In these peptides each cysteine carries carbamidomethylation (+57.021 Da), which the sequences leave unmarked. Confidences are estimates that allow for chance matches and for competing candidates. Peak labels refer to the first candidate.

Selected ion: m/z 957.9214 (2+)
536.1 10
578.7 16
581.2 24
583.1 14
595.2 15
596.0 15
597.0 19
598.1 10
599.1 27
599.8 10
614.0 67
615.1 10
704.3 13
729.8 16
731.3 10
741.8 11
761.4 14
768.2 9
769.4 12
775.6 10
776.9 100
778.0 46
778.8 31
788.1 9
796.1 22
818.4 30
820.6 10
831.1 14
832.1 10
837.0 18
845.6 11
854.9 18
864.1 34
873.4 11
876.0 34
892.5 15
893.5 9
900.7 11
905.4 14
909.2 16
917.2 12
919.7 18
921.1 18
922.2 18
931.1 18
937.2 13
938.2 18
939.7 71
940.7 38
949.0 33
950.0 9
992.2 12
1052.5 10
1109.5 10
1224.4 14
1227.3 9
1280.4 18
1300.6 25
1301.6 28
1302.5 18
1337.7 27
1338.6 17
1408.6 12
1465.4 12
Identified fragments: 704.3 = y6, 731.3 = b10-H2O, 761.4 = y7, 776.9 = y18^2, 818.4 = y8, 820.6 = y19^2, 864.1 = y20^2, 905.4 = y9, 949.0 = prec-H2O^2, 1052.5 = y10, 1109.5 = y11, 1280.4 = y14, 1337.7 = y15, 1338.6 = y15+i, 1408.6 = y16
Hits:
1. TSSSSGAGGGGGFSGGGNNMLR (0.99)
PTMs: none
Theoretical neutral mass: 1913.8286 Da
Error: -0.2 ppm
Matched intensity: 28%
Precursor neutral mass: 1913.828 Da

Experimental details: Proteolysis: trypsin. Acquired with CID fragmentation. Fragments were measured at unit resolution, so match them within 0.5 m/z.